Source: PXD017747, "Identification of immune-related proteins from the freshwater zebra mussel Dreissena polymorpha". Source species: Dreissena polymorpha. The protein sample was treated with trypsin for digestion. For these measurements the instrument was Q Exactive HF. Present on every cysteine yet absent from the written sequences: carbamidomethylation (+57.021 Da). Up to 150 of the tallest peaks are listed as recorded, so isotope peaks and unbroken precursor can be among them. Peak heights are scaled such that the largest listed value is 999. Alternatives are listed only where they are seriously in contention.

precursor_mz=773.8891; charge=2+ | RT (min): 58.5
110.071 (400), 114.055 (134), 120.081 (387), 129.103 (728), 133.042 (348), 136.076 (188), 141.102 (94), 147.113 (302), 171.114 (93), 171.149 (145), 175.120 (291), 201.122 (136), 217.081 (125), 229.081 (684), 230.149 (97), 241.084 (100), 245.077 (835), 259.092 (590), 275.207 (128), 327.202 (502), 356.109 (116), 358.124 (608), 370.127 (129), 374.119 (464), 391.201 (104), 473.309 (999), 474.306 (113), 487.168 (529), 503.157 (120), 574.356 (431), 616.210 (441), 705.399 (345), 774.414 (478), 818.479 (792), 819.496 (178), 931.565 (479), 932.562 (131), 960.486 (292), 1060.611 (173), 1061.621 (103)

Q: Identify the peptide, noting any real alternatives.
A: [+42.0106]-ADEEEIIMTPTKK
Chance of being right: 99%

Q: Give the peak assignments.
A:
y1 147.11
y2 275.21
y4 473.31
y5 574.36
y6 705.40
y7 818.48
y8 931.57
y9 1060.61
b1 114.06
b2 229.08
b3 358.12
b4 487.17
b5 616.21
y1-H2O 129.10
internal DE-CO 217.08
internal TK 230.15
internal EE-H2O 241.08
internal DE 245.08
internal EE 259.09
internal PTK 327.20
internal DEE-H2O 356.11
internal DEE 374.12
y8 iso1 932.56
y9 iso1 1061.62

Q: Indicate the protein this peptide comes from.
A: Winged helix-turn-helix domain-containing protein (DPMN_075896, A0A9D3YKH3), residues 2 to 14.

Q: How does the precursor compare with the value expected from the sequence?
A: The calculated m/z comes out at 773.8871, for an error of +2.6 ppm.

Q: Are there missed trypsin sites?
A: After K12; 1 in total.

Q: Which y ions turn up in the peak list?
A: y1, y2, y4, y5, y6, y7, y8 and y9.